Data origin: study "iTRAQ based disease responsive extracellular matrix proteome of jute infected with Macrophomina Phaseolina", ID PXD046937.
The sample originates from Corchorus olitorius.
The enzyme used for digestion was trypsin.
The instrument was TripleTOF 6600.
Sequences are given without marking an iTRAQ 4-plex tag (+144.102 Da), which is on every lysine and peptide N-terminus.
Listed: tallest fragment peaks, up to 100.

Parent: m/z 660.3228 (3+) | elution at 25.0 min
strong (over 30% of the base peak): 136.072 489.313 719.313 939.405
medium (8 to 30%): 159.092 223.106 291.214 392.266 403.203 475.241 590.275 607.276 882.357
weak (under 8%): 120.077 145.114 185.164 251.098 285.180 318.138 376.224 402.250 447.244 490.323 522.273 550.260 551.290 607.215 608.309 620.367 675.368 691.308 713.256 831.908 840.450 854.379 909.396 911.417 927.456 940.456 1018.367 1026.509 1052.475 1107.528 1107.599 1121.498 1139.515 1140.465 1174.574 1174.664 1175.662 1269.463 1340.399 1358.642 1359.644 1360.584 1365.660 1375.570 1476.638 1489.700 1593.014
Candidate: SGWDEYGISYGMPTK
Reliability: 99%
Chemical formula: C84[13C]6H131N19[15N]2O27S; Precursor error: +4.0 ppm; Protein: Glycoside hydrolase, family 28 (COLO4_12756, A0A1R3JZV1)
Identified fragments: 291.214 y1+; 392.266 y2+; 489.313 y3+; 620.367 y4+; 840.450 y6+; 927.456 y7+; 475.241 b3+; 590.275 b4+; 719.313 b5+; 882.357 b6+; 939.405 b7+; 1052.475 b8+; 1139.515 b9+; 1359.644 b11+; 1121.498 b9-H2O+; 447.244 a3+; 691.308 a5+; 854.379 a6+; 159.092 W immonium; 490.323 y3+ M+1